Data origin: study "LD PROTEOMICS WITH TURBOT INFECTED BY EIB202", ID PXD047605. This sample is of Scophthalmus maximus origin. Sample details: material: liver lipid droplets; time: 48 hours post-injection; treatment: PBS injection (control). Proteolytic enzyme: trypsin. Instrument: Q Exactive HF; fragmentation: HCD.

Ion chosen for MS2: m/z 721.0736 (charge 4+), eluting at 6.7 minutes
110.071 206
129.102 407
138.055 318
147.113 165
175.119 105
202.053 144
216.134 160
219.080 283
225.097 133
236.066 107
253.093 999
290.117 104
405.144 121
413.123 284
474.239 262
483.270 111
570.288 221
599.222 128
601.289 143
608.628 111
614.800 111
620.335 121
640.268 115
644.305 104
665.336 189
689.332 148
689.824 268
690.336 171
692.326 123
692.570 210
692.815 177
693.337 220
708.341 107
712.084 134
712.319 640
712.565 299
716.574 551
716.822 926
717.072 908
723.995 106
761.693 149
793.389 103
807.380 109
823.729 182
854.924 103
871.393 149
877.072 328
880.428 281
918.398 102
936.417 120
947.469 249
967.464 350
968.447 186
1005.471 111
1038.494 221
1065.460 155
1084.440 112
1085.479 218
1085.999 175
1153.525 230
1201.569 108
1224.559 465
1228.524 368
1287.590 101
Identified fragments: 110.071: Imm-H, 129.102: y1-H2O, 147.113: y1, 225.097: a2, 253.093: b2, 413.123: b3, 474.239: y9(2+), 483.270: y5, 570.288: y16(3+), 599.222: b5, 608.628: y17(3+), 620.335: y6, 644.305: y12(2+), 708.341: y13(2+), 712.319: b6, 716.574: p-H2O(4+), 716.822: p-NH3(4+), 717.072: p-NH3(4+) iso1, 723.995: y20(3+), 761.693: y21(3+), 823.729: y23(3+), 854.924: y16(2+), 877.072: y24(3+), 947.469: y9, 1005.471: y19(2+), 1085.479: y20(2+), 1287.590: y12
ID: DHC[Carbamidomethyl]SVIC[Carbamidomethyl]ADDHGVKPENPETHAAGHK
ID confidence: confident
Chemical formula: C118H181N39O42S2; Monoisotopic mass: 2880.2668 Da; Error: -0.5 ppm; Explained intensity: 54%; Cleavages seen: 13 of 25; Protein's organism: Scophthalmus maximus; Measured neutral mass: 2880.265 Da
Probable second peptide in the scan: AM[Oxidation]ADASSQGNYGVR/2 at m/z 721.82, with 175.119: y1, 219.080: b2, 290.117: b3, 405.144: b4, 665.336: y6, 793.389: y7, 880.428: y8, 967.464: y9, 1038.494: y10, 1153.525: y11, 1224.559: y12